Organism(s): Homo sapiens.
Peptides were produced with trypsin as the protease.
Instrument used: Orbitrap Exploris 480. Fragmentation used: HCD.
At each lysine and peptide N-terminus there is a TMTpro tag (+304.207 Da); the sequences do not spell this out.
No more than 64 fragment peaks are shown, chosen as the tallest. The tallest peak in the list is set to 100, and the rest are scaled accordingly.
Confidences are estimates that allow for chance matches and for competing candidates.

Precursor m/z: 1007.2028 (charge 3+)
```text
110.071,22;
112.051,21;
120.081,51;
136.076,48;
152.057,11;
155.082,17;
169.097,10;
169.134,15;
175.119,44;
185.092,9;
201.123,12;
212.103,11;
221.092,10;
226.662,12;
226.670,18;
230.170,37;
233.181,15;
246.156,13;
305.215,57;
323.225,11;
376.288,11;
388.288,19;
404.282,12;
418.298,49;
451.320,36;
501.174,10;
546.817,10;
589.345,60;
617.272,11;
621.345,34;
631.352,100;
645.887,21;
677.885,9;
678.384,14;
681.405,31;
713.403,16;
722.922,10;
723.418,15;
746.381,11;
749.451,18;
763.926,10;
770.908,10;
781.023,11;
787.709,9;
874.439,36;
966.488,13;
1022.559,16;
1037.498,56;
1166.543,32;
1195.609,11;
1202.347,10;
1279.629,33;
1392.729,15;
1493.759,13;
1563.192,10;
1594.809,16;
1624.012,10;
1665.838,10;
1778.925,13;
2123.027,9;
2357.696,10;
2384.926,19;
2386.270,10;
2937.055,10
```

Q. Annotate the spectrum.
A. y6 (631.352), tag ion (305.215), y10 (1037.498), Imm-Y (136.076), y1 (175.119), y9 (874.439), b5++ (621.345), y12 (1279.629), y11 (1166.543), b7++ (713.403), y15 (1594.809), b6++ isotope (678.384), y17 (1778.925), y14 (1493.759), y7 (746.381), b8++ (763.926), y16 (1665.838), b6++ (677.885)

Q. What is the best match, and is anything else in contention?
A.
1) KNQM[+15.9949]DIATTLLEYGADANAVTR (99%)

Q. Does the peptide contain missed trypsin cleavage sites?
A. 1 (after K1).

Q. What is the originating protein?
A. Ankyrin-3 (ANK3, Q12955), residues 641 to 662.

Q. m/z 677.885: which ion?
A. At m/z 677.885 the ion is b6++, which denotes the first 6 residues (KNQMDI), charge 2+.

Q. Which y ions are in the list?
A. y1, y6, y7, y9, y10, y11, y12, y14, y15, y16 and y17.